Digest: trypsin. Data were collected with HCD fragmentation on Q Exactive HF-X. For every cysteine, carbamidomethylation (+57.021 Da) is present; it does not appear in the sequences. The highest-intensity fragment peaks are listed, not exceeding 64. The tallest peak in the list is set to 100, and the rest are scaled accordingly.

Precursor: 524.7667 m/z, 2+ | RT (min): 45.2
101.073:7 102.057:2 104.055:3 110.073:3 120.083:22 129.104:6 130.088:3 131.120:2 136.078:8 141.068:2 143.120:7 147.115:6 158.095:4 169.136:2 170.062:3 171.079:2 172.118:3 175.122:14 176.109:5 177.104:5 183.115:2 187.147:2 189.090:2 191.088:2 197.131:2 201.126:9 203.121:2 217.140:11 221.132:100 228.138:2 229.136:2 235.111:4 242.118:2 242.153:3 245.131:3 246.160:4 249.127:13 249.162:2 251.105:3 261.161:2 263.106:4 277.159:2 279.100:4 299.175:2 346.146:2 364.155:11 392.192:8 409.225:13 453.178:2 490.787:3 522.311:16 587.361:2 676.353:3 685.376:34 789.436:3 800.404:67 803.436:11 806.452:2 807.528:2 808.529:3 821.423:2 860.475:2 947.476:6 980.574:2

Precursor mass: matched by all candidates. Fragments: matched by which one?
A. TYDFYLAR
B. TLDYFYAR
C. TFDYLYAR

C = TFDYLYAR. Matching b and y ions: 4 for A, 4 for B and 9 for C.

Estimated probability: 0.99
Labelled peaks: immonium F at 120.08; immonium Y at 136.08; y1-NH3 at 158.10; y1 at 175.12; a2 at 221.13; y2-NH3 at 229.14; internal YA at 235.11; y2 at 246.16; b2 at 249.13; internal YL-CO at 249.16; internal DY-CO at 251.11; internal FD at 263.11; internal YL at 277.16; internal DY at 279.10; b3-H2O at 346.15; b3 at 364.16; y3 at 409.23; y4 at 522.31; y5 at 685.38; y6 at 800.40; y7 at 947.48